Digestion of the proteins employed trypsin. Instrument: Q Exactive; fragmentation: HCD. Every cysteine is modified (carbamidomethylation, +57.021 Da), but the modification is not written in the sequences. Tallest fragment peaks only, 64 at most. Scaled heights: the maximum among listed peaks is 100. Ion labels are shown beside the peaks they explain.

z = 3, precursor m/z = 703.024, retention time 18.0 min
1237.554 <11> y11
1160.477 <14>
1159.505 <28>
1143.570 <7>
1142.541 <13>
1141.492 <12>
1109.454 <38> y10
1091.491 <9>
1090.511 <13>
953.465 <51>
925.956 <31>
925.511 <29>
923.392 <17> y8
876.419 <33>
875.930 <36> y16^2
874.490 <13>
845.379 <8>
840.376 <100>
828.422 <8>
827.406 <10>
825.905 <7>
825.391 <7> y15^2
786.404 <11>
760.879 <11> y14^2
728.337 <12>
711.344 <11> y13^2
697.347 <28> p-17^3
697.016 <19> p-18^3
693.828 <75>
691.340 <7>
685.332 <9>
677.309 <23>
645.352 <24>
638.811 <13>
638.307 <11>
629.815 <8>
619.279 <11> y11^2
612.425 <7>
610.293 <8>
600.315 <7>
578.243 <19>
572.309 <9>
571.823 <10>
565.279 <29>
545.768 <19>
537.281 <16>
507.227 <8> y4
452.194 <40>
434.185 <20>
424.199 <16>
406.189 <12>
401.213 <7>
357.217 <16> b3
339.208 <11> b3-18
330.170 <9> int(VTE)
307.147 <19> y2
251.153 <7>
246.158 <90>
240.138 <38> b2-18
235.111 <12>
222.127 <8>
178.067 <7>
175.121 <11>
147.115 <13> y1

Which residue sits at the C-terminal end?
Lysine [K].

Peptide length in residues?
Residue count: 19.

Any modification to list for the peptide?
No.

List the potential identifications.
EKVTEVALKGEGTEEAECK
Estimated confidence: 99%